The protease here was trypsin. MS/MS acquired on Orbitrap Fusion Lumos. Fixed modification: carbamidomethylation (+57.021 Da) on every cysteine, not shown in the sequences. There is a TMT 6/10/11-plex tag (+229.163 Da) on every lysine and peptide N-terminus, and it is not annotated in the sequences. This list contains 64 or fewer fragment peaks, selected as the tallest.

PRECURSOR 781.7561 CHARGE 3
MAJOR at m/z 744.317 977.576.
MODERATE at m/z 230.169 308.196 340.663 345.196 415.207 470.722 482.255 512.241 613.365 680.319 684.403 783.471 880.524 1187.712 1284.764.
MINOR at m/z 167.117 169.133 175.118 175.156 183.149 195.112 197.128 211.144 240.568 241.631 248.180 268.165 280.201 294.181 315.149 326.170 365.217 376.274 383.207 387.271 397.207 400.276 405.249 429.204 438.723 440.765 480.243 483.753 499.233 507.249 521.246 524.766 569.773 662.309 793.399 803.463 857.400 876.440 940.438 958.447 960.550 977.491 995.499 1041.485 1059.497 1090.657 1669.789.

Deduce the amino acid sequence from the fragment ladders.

Precursor record: m/z 781.7561 | charge 3+ | neutral mass 2342.246 Da.

y ladder from the C-terminus, baseline water + proton = 19.018:
y1 175.118: +156.100 = R
y3 387.271: +212.153 = a gap, perhaps L/I + V
y5 613.365: +226.094 = a gap, perhaps E + P
y6 684.403: +71.038 = A
y7 783.471: +99.068 = V
y8 880.524: +97.053 = P
y9 977.576: +97.052 = P
y10 1090.657: +113.081 = L/I
y11 1187.712: +97.055 = P
y12 1284.764: +97.052 = P
Difference between MH+ and the last y ion: 1058.49 = unidentified residues

The b-ion series, read from the N-terminus, with a start of 1.007 (one proton):
b1 345.196: +344.189 = tentatively D, after taking off the terminal +229.16
b2 482.255: +137.059 = H
b4 744.317: +262.062 = a gap, perhaps D + M(+15.99), or M + M
b5 857.400: +113.083 = L/I
b6 958.447: +101.047 = T
b7 1059.497: +101.050 = T

Putting the steps together: (344.189 Da)H(262.062 Da)LTTPPLPPVA(226.094 Da)(212.153 Da)R. This is not a full sequence. Leu and Ile weigh the same, so both are written L.

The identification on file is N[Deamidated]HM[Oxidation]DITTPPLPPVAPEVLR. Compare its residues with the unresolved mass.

[TMT6plex]-N[Deamidated] weighs 344.190, for the gap of 344.189.
M[Oxidation]D weighs 262.062, for the gap of 262.062.
PE weighs 226.095, for the gap of 226.094.
VL weighs 212.152, for the gap of 212.153.
Peptide mass: 2342.251 Da (calculated).

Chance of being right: 0.99
Assigned peaks:
| m/z | ion |
|---|---|
| 977.576 | y_9 |
| 744.317 | b_4 |
| 880.524 | y_8 |
| 1284.764 | y_12 |
| 345.196 | b_1 |
| 1187.712 | y_11 |
| 230.169 | intact tag |
| 680.319 | b_4-64 |
| 470.722 | b_6-18^2+ |
| 684.403 | y_6 |
| 482.255 | b_2 |
| 308.196 | internal PPL |
| 613.365 | y_5 |
| 783.471 | y_7 |
| 440.765 | y_8^2+ |
| 857.400 | b_5 |
| 175.118 | y_1 |
| 195.112 | internal PP |
| 268.165 | internal PVA |
| 183.149 | internal PL-28 |
| 365.217 | internal PPVA |
| 197.128 | internal PV |
| 429.204 | b_5^2+ |
| 1041.485 | b_7-18 |
| 387.271 | y_3 |
| 1059.497 | b_7 |
| 294.181 | internal PPV |
| 1090.657 | y_10 |
| 793.399 | b_5-64 |
| 960.550 | y_9-17 |
| 995.499 | b_7-64 |
| 211.144 | internal PL |
| 326.170 | internal PEV |
| 521.246 | b_7-18^2+ |
| 169.133 | internal PV-28 |
| 569.773 | b_8-18^2+ |
| 241.631 | b_2^2+ |
| 405.249 | internal PPLP |
| 167.117 | internal PP-28 |
| 397.207 | internal TTPP |
| 940.438 | b_6-18 |
| 958.447 | b_6 |
| 315.149 | b_3^2+ |